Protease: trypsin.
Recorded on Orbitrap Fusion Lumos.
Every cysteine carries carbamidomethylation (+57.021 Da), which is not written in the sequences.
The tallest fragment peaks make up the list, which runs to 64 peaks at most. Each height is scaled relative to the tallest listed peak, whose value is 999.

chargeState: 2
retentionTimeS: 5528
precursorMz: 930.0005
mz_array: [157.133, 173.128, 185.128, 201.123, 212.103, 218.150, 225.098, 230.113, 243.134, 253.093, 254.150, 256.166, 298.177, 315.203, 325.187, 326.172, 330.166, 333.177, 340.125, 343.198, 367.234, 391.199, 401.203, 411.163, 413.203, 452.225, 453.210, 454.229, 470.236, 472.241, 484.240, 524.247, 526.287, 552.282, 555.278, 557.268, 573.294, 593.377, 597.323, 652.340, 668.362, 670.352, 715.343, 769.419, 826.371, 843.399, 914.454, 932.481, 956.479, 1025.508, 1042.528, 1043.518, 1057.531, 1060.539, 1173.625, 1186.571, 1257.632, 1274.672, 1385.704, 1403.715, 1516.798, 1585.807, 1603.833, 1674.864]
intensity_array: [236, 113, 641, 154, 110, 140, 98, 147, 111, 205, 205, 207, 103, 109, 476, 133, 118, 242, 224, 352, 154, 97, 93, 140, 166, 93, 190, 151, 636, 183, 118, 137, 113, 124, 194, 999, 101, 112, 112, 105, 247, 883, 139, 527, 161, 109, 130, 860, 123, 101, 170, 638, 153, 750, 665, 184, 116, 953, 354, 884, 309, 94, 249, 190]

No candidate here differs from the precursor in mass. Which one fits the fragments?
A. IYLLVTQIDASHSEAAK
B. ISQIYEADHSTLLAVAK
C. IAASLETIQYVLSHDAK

Choose C, IAASLETIQYVLSHDAK. Looking at matched b and y ions, we get 2 for A, 2 for B and 17 for C.

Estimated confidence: 0.99
Annotation: 157.133 (a2), 185.128 (b2), 201.123 (y2-NH3), 212.103 (internal-AAS-H2O), 218.150 (y2), 225.098 (internal-SH), 230.113 (internal-AAS), 243.134 (internal-LE), 253.093 (internal-HD), 256.166 (b3), 315.203 (a4), 325.187 (b4-H2O), 330.166 (internal-SLE), 333.177 (y3), 340.125 (internal-SHD), 343.198 (b4), 391.199 (internal-QYV), 401.203 (internal-ASLE), 411.163 (internal-SHDA), 452.225 (y4-H2O), 453.210 (y4-NH3), 470.236 (y4), 472.241 (internal-ETIQ), 557.268 (y5), 652.340 (y6-H2O), 668.362 (b7-H2O), 670.352 (y6), 769.419 (y7), 932.481 (y8), 1042.528 (y9-H2O), 1043.518 (y9-NH3), 1060.539 (y9), 1173.625 (y10), 1274.672 (y11), 1385.704 (y12-H2O), 1403.715 (y12), 1516.798 (y13), 1585.807 (y14-H2O), 1603.833 (y14), 1674.864 (y15)